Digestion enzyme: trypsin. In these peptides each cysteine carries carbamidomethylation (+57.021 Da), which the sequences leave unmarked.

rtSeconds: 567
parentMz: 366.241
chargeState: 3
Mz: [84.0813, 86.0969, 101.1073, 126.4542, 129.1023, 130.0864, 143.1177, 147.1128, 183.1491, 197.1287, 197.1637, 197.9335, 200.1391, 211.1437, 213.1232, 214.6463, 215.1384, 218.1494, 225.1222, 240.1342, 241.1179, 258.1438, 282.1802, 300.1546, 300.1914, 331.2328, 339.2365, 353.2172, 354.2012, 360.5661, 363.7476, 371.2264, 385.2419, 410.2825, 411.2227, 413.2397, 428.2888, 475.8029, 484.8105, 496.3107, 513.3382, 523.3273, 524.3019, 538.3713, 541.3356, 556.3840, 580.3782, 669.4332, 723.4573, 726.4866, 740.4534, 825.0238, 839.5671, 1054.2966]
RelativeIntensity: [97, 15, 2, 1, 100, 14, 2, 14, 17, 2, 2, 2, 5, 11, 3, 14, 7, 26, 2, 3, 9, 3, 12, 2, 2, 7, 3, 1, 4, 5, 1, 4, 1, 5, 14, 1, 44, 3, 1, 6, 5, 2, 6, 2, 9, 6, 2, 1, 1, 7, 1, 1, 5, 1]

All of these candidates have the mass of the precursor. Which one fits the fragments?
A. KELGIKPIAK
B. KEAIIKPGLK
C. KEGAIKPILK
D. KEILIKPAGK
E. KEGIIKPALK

A, namely KELGIKPIAK.

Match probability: 0.99
Peak labels:
84.0813  imm. K-NH3
86.0969  imm. L/I
101.1073  a(1)
129.1023  y(1)-H2O
130.0864  y(1)-NH3
147.1128  y(1)
183.1491  int. PI-CO
200.1391  y(2)-H2O
211.1437  int. PI
214.6463  y(4)++
218.1494  y(2)
240.1342  b(2)-H2O
241.1179  b(2)-NH3
258.1438  b(2)
282.1802  int. PIA
300.1546  int. ELG
331.2328  y(3)
339.2365  int. IKP
353.2172  b(3)-H2O
354.2012  b(3)-NH3
360.5661  prec-NH3+++
363.7476  y(7)++
371.2264  b(3)
411.2227  b(4)-NH3
413.2397  int. ELGI
428.2888  y(4)
475.8029  b(9)++
484.8105  y(9)++
513.3382  a(5)
523.3273  b(5)-H2O
524.3019  b(5)-NH3
541.3356  b(5)
556.3840  y(5)
669.4332  b(6)
726.4866  y(7)
839.5671  y(8)